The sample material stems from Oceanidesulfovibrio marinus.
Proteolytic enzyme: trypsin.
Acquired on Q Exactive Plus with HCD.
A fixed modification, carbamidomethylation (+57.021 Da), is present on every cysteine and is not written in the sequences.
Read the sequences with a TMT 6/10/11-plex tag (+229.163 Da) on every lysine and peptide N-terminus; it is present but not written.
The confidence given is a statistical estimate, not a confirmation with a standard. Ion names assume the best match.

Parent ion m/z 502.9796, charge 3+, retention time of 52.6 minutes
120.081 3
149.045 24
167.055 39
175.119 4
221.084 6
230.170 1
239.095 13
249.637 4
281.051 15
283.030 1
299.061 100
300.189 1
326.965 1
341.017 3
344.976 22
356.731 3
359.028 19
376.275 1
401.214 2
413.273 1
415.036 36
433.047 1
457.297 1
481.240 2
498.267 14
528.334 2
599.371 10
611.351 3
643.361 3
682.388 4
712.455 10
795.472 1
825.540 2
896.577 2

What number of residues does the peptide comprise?
Residues: 12.

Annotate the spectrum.
y1 (175.119), tag ion (230.170), y4^2+ (249.637), y3 (401.214), b2 (457.297), y4-NH3 (481.240), y4 (498.267), b3 (528.334), b4 (599.371), y5 (611.351), y6 (682.388), b5 (712.455), y7 (795.472), b6 (825.540), b7 (896.577)

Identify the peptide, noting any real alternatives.
- NIAALLALPPER [secure, 99%]